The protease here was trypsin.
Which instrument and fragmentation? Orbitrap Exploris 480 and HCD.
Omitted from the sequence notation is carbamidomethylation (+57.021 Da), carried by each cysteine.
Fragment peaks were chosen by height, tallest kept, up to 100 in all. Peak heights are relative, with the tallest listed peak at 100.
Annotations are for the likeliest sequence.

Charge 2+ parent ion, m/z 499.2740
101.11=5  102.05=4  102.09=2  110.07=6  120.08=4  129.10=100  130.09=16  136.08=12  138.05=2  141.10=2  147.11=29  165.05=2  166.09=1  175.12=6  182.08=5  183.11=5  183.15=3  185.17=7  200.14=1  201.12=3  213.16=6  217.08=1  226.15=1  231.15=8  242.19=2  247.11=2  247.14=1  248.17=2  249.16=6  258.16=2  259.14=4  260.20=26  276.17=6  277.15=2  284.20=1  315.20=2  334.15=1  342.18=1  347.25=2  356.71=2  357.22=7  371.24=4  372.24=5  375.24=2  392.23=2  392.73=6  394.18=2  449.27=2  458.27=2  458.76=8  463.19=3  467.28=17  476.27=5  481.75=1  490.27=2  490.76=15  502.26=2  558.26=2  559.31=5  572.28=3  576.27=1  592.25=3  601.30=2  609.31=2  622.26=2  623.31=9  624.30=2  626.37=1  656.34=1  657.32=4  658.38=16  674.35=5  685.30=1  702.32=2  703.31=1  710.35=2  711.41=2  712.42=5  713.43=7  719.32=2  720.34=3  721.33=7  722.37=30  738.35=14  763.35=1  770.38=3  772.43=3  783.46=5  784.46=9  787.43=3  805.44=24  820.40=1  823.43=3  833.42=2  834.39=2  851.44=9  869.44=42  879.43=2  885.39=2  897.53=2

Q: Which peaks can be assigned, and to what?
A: a(1) at 101.11, imm E at 102.05, imm F at 120.08, y(1)-H2O at 129.10, y(1)-NH3 at 130.09, y(1) at 147.11, y(2)-H2O at 242.19, a(2) at 248.17, b(2)-H2O at 258.16, b(2)-NH3 at 259.14, y(2) at 260.20, b(2) at 276.17, int. VM[Oxidation]S at 334.15, a(3) at 347.25, b(3) at 375.24, int. FVM[Oxidation] at 394.18, int. VM[Oxidation]SE at 463.19, precursor-CH4SO^2 at 467.28, y(4) at 476.27, precursor-H2O^2 at 490.27, precursor-NH3^2 at 490.76, y(5)-CH4SO at 559.31, b(5) at 609.31, y(5) at 623.31, y(6)-CH4SO at 658.38, b(6)-CH4SO at 674.35, a(6) at 710.35, b(6)-H2O at 720.34, y(6) at 722.37, b(6) at 738.35, b(7)-CH4SO at 787.43, y(7)-CH4SO at 805.44, b(7)-H2O at 833.42, b(7) at 851.44, y(7) at 869.44

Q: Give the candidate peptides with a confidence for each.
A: KFVM[Oxidation]SELK - almost certain, 99%

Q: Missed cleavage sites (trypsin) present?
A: missed=1; after K1.